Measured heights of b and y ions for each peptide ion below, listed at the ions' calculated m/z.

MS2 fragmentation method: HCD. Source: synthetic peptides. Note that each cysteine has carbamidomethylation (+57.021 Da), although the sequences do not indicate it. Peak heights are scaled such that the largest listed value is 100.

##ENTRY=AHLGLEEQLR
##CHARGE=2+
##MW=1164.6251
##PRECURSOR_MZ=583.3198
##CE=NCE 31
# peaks
175.119   88.2 <y1>
209.103   100.0 <b2>
288.203   8.6 <y2>
322.187   27.6 <b3>
379.209   3.5 <b4>
416.262   6.6 <y3>
492.293   2.4 <b5>
545.304   13.1 <y4>
547.801   13.0 <y9^2>
674.347   14.8 <y5>
750.378   3.2 <b7>
787.431   11.8 <y6>
844.452   52.0 <y7>
878.437   5.8 <b8>
957.536   85.5 <y8>
1094.595   2.0 <y9>

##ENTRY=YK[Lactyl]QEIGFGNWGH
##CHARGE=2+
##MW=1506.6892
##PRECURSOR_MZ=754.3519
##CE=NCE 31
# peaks
156.077   61.7 <y1>
213.098   53.7 <y2>
359.159   2.6 <y6^2>
364.187   100.0 <b2>
396.200   1.0 <b6^2>
399.178   47.6 <y3>
492.245   32.2 <b3>
555.267   6.1 <b9^2>
570.242   48.2 <y5>
572.762   0.7 <y10^2>
621.288   25.0 <b4>
672.820   10.4 <y11^2>
717.310   24.1 <y6>
774.332   96.6 <y7>
791.393   2.3 <b6>
887.416   46.7 <y8>
1016.458   17.3 <y9>
1144.517   14.1 <y10>
1295.605   1.8 <b10>

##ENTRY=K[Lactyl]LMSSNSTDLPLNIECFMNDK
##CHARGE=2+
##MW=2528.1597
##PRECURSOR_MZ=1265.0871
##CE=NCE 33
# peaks
147.113   15.8 <y1>
262.140   14.0 <y2>
314.207   100.0 <b2>
376.183   33.6 <y3>
445.248   77.3 <b3>
507.223   28.9 <y4>
532.280   9.4 <b4>
619.312   6.3 <b5>
654.292   30.9 <y5>
820.387   10.0 <b7>
921.435   5.6 <b8>
1036.462   18.1 <b9>

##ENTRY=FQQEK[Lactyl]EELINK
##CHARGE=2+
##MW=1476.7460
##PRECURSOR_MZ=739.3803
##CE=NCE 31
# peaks
147.113   31.5 <y1>
261.156   100.0 <y2>
276.134   96.3 <b2>
374.240   26.4 <y3>
404.193   18.1 <b3>
473.266   1.7 <y7^2>
487.324   24.2 <y4>
533.235   6.2 <b4>
537.787   0.3 <y8^2>
601.817   2.2 <y9^2>
609.306   8.1 <b9^2>
616.366   19.6 <y5>
665.846   0.7 <y10^2>
666.328   2.1 <b10^2>
733.352   3.4 <b5>
745.409   15.7 <y6>
862.394   1.6 <b6>
945.525   28.3 <y7>
991.437   4.1 <b7>
1074.568   31.7 <y8>
1104.521   5.9 <b8>
1202.626   28.4 <y9>
1217.605   0.9 <b9>

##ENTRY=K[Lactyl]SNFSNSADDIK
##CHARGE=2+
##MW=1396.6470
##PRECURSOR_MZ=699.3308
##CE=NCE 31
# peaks
147.113   61.0 <y1>
260.197   69.2 <y2>
288.155   100.0 <b2>
375.224   25.2 <y3>
402.198   81.5 <b3>
419.190   5.3 <b7^2>
490.251   26.2 <y4>
498.735   1.4 <y9^2>
549.267   28.5 <b4>
555.757   1.4 <y10^2>
561.288   19.2 <y5>
569.736   0.4 <b10^2>
636.299   9.4 <b5>
648.320   31.6 <y6>
750.342   1.8 <b6>
762.363   31.7 <y7>
837.374   2.2 <b7>
849.395   87.1 <y8>
996.463   52.1 <y9>
1023.438   2.2 <b9>
1110.506   72.4 <y10>
1138.465   4.2 <b10>
1197.538   49.2 <y11>
1251.549   0.1 <b11>

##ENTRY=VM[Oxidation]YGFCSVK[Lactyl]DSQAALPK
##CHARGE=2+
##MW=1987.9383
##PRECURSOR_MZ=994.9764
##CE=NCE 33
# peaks
147.113   36.5 <y1>
244.166   100.0 <y2>
247.111   64.5 <b2>
357.250   15.6 <y3>
410.174   10.6 <b3>
428.287   11.3 <y4>
467.196   15.2 <b4>
608.333   19.5 <y11^2>
614.264   7.8 <b5>
714.414   14.3 <y7>
761.882   10.1 <y13^2>
829.441   24.2 <y8>
1029.557   28.7 <y9>
1128.626   9.1 <y10>
1215.658   21.6 <y11>

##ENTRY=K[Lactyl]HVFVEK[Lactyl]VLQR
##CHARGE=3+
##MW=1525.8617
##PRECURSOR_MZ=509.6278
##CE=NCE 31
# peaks
175.119   100.0 <y1>
208.634   4.6 <y3^2>
303.178   42.1 <y2>
338.182   34.8 <b2>
358.227   14.6 <y5^2>
416.262   95.4 <y3>
437.251   39.9 <b3>
515.330   48.6 <y4>
556.311   19.0 <b8^2>
584.319   38.5 <b4>
683.388   44.5 <b5>
715.446   24.8 <y5>
812.430   62.2 <b6>
844.489   6.6 <y6>
1012.546   27.1 <b7>
1111.615   1.9 <b8>

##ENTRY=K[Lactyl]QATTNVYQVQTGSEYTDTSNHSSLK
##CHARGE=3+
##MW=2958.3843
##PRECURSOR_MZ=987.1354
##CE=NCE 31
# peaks
147.113   28.1 <y1>
251.137   1.1 <b4^2>
260.197   5.5 <y2>
329.182   100.0 <b2>
347.229   5.4 <y3>
400.219   55.5 <b3>
408.217   15.6 <b7^2>
434.261   44.6 <y4>
437.225   8.4 <y8^2>
489.748   6.4 <b8^2>
501.267   11.1 <b4>
545.262   29.7 <y10^2>
553.777   13.3 <b9^2>
571.320   16.0 <y5>
603.312   12.7 <b10^2>
626.794   6.3 <y11^2>
685.363   8.8 <y6>
716.357   29.5 <b6>
717.865   6.4 <b12^2>
734.831   17.4 <y13^2>
746.376   5.4 <b13^2>
763.342   15.5 <y14^2>
772.395   12.7 <y7>
813.866   10.7 <y15^2>
815.426   58.2 <b7>
873.442   36.8 <y8>
877.895   12.2 <y16^2>
927.429   5.8 <y17^2>
978.489   19.7 <b8>
1072.990   8.2 <y19^2>
1089.517   61.4 <y10>
1106.548   17.0 <b9>
1205.616   4.8 <b10>
1230.070   7.0 <y22^2>
1252.580   27.6 <y11>
1263.573   3.7 <b22^2>
1280.594   4.9 <y23^2>
1316.112   7.8 <y24^2>
1381.623   18.4 <y12>
1468.655   8.9 <y13>
1525.677   27.4 <y14>
1578.776   1.5 <b14>
1626.724   28.4 <y15>
1754.783   17.0 <y16>
1853.851   6.1 <y17>
1981.910   3.9 <y18>

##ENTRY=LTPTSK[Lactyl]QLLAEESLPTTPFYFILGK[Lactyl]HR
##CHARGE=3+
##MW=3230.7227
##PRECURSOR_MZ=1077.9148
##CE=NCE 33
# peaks
175.119   18.4 <y1>
215.139   12.3 <b2>
312.178   9.3 <y2>
413.239   4.2 <b4>
512.294   6.4 <y3>
553.311   2.2 <y8^2>
569.315   40.6 <y4>
675.372   22.8 <y10^2>
682.399   28.5 <y5>
700.388   2.5 <b6>
725.896   9.3 <y11^2>
795.484   21.4 <y6>
824.946   21.5 <y13^2>
828.446   6.7 <b7>
881.488   4.2 <y14^2>
941.530   10.8 <b8>
942.552   37.6 <y7>
1054.614   5.2 <b9>
1105.615   23.8 <y8>
1125.651   4.0 <b10>
1146.107   2.1 <y19^2>
1252.684   9.3 <y9>
1254.694   5.9 <b11>
1349.736   100.0 <y10>
1450.784   14.6 <y11>
1551.832   10.8 <y12>
1648.885   74.7 <y13>
1761.969   3.5 <y14>
1849.001   3.2 <y15>

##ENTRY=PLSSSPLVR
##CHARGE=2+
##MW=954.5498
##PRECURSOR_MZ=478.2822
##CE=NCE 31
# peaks
175.119   35.6 <y1>
211.144   24.0 <b2>
242.666   0.7 <y4^2>
274.187   2.0 <y2>
298.176   18.7 <b3>
373.214   10.7 <y7^2>
385.208   1.7 <b4>
472.240   0.6 <b5>
484.324   10.0 <y4>
571.356   7.6 <y5>
658.388   14.6 <y6>
745.420   100.0 <y7>
858.504   21.3 <y8>

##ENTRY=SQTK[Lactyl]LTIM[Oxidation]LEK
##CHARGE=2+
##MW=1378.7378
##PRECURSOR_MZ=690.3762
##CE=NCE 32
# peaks
147.113   57.8 <y1>
216.098   100.0 <b2>
276.155   22.8 <y2>
317.146   39.1 <b3>
325.183   7.7 <y5^2>
389.239   34.6 <y3>
536.275   18.9 <y4>
582.831   1.5 <y9^2>
630.346   0.8 <b5>
649.359   11.4 <y5>
750.407   42.8 <y6>
863.491   38.0 <y7>
1063.607   13.6 <y8>
1104.597   1.7 <b9>
1164.654   19.6 <y9>
1233.640   1.2 <b10>

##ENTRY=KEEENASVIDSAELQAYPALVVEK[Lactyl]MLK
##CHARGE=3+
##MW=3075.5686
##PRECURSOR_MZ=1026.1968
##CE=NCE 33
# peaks
147.113   20.1 <y1>
258.145   10.6 <b2>
260.197   11.0 <y2>
391.237   8.2 <y3>
516.230   11.0 <b4>
558.264   6.2 <b10^2>
591.353   15.2 <y4>
600.357   8.5 <y10^2>
601.780   5.2 <b11^2>
630.273   5.7 <b5>
637.299   5.1 <b12^2>
701.310   9.1 <b6>
701.820   6.4 <b13^2>
720.396   14.4 <y5>
788.342   7.2 <b7>
819.464   21.9 <y6>
822.392   4.8 <b15^2>
857.910   4.8 <b16^2>
887.411   36.4 <b8>
918.533   15.8 <y7>
1000.495   18.1 <b9>
1031.617   14.4 <y8>
1102.654   10.0 <y9>
1115.521   16.3 <b10>
1199.707   100.0 <y10>
1202.554   8.8 <b11>
1273.591   5.6 <b12>
1362.770   26.1 <y11>
1402.633   21.4 <b13>
1433.807   14.6 <y12>
1474.744   5.7 <y26^2>
1515.717   10.4 <b14>

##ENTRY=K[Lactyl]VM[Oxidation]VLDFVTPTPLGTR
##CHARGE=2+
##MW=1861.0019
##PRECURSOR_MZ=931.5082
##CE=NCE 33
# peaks
175.119   49.6 <y1>
300.192   40.5 <b2>
333.188   7.1 <y3>
447.227   73.7 <b3>
543.325   28.3 <y5>
546.296   25.5 <b4>
741.425   72.0 <y7>
774.407   8.7 <b6>
842.473   84.9 <y8>
941.541   37.9 <y9>
1088.610   63.6 <y10>
1203.637   100.0 <y11>
1316.721   74.2 <y12>
1415.789   38.1 <y13>
1562.825   11.0 <y14>